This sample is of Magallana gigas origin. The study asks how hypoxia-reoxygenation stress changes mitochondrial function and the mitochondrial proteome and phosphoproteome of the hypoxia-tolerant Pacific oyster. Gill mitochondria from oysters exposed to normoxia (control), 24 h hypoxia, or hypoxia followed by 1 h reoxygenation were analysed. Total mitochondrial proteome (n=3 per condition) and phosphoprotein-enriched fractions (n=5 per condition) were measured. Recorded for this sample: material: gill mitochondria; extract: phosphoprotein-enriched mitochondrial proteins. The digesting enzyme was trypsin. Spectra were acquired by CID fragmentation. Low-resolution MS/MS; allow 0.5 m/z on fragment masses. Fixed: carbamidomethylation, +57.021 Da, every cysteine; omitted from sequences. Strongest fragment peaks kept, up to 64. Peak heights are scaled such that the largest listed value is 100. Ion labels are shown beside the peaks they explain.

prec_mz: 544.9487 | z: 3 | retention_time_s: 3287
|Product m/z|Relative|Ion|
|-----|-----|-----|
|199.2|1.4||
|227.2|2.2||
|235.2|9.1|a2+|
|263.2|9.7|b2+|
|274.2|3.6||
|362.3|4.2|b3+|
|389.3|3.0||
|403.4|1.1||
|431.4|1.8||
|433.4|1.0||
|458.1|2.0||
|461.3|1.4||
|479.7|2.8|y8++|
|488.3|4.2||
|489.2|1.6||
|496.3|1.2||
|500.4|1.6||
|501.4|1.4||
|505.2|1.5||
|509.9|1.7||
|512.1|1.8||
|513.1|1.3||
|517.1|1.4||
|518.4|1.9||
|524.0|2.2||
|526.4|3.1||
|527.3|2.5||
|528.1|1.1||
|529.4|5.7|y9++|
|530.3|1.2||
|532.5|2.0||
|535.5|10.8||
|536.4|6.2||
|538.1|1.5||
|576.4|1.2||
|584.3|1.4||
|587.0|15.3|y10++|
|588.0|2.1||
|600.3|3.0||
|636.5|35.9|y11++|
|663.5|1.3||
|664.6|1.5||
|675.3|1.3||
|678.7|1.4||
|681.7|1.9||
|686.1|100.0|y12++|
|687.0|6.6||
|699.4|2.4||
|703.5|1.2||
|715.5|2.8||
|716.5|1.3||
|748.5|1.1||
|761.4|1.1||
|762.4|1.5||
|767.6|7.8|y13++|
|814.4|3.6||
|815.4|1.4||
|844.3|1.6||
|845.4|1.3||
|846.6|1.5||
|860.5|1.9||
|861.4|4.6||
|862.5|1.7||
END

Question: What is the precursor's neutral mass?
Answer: M = (m/z − 1.00728) × 3 = 1631.824 Da.

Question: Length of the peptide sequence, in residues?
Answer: Residues: 14.

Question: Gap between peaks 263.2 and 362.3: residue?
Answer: The interval measures 99.1 and matches valine (V), residue mass 99.1.

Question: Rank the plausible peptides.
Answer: VYVVDVGTNEREPR
Confidence: near certain, 99%
Also possible: none in contention

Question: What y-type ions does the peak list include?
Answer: y8, y9, y10, y11, y12 and y13.